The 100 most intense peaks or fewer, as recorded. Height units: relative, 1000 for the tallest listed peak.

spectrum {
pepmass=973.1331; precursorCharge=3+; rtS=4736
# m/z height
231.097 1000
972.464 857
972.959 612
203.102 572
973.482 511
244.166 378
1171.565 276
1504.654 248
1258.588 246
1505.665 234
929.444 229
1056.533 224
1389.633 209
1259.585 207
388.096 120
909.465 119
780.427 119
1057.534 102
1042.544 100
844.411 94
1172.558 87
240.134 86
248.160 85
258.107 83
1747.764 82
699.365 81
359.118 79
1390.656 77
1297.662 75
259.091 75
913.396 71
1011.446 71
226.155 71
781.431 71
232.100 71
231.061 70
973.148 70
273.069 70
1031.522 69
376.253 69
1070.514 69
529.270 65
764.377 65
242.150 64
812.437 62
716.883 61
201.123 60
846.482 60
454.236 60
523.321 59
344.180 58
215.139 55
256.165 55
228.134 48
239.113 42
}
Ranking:
- TELNDEKVLQELDMSDFEEQFKTK at M+1 | very likely
Formula: C126H198N30O47S | Explained intensity: 53% | Backbone bonds with an ion: 14 of 23 | Measured neutral mass: 2916.377 Da (M+1 peak)
Fragment annotation: {"231.10": "b2", "203.10": "a2", "1171.57": "y9", "1504.65": "y12", "1258.59": "y10", "1505.67": "y12 13C", "929.44": "b8", "1056.53": "y8", "1389.63": "y11", "1259.59": "y10 13C", "909.47": "y7", "780.43": "y6", "1057.53": "y8 13C", "1042.54": "b9", "248.16": "y2", "258.11": "int(QE)", "359.12": "int(NDE)", "259.09": "int(EE)", "781.43": "y6 13C", "232.10": "b2 13C", "376.25": "y3", "764.38": "b13++", "242.15": "int(LQ)", "523.32": "y4", "344.18": "b3", "228.13": "int(LN)"}

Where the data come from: The biological source of the sample is Homo sapiens. The sample: clinical group: rheumatoid arthritis; material: CD4+ T cells; method: LC-MS/MS Q Exactive. Note that fragmentation was by HCD.